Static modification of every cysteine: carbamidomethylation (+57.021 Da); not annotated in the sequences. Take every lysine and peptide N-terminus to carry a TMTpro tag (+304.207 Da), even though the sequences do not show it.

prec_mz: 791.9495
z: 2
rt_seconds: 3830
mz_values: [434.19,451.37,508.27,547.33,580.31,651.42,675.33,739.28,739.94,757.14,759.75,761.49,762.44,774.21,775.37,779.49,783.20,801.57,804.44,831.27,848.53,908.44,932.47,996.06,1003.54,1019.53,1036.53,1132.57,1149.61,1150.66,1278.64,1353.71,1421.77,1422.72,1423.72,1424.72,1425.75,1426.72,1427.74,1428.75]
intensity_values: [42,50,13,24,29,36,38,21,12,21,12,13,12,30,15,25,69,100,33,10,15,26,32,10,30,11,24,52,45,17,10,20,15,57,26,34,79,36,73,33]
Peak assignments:
451.37: y1
580.31: y2
651.42: y3
779.49: y4
908.44: y5
1036.53: y6
1149.61: y7
434.19: b1
547.33: b2
675.33: b3
804.44: b4
932.47: b5
1003.54: b6
1132.57: b7
761.49: y4-H2O
1019.53: y6-NH3
783.20: p-H2O²⁺
1150.66: y7 M+1
Rank 1: ELQEQAEK [firm]
Elemental formula: C56[13C]14H117N13[15N]4O23 | Matched intensity: 48% | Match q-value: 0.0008 | Species: Homo sapiens | Neutral mass: 1581.884 Da | Order taken from the database: none

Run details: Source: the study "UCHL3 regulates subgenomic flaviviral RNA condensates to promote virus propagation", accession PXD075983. The sample is from Homo sapiens. Sample conditions: strain: HEK293; material: streptavidin pulldown of cell lysate; extract: biotinylated proteins (BASU proximity labelling, streptavidin enrichment); mixed conditions: ZIKV sfRNA-BoxB or control RNA motif, Zika virus or mock infection. Cleaved with trypsin. MS2 spectra: CID, acquired on Q Exactive HF. MS2 resolution: low (0.5 m/z tolerance).